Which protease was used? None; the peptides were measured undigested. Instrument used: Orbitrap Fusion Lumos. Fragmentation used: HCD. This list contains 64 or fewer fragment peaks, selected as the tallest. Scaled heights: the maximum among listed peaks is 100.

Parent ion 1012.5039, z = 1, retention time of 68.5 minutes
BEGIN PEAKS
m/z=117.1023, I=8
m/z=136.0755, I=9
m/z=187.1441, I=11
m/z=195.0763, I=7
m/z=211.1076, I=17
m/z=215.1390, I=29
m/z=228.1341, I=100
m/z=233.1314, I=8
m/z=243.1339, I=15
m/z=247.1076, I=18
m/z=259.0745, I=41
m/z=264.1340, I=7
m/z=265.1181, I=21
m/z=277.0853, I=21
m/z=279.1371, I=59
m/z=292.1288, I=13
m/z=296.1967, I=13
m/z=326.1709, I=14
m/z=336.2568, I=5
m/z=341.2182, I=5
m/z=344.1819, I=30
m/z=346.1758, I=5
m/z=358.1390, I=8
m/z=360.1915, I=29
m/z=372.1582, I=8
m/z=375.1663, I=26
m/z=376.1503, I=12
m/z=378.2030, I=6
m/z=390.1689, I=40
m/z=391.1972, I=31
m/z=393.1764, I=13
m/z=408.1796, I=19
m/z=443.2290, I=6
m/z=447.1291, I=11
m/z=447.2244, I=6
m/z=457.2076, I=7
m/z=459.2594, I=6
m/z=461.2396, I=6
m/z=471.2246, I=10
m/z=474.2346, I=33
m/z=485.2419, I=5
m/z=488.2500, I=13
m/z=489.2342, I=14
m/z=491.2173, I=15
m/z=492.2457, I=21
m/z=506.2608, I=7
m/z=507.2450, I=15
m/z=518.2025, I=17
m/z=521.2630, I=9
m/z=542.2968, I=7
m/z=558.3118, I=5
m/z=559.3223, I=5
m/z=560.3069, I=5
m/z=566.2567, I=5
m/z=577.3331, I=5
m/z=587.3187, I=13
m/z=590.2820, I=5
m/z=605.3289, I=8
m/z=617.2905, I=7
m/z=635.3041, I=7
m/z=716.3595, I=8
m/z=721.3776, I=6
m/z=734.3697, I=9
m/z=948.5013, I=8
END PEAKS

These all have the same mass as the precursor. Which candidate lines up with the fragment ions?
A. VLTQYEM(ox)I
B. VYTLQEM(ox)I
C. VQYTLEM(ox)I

C, which is VQYTLEM(ox)I. For the b and y ions, the match counts are 4 for A, 4 for B and 8 for C.

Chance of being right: 99%
Matched peaks: Imm-Y 136.0755, y2-CH4SO 215.1390, b2 228.1341, y2 279.1371, y3-CH4SO 344.1819, internal YTL-H2O 360.1915, internal QYT-H2O 375.1663, internal YTL 378.2030, y3-H2O 390.1689, b3 391.1972, internal QYT 393.1764, y3 408.1796, b4-H2O 474.2346, internal TLEM(ox) 491.2173, b4 492.2457, internal QYTL 506.2608, internal YTLE 507.2450, y4 521.2630, y5-CH4SO 558.3118, a5 577.3331, b5-H2O 587.3187, b5 605.3289, b6-H2O 716.3595, y6-CH4SO 721.3776, b6 734.3697, parent-CH4SO 948.5013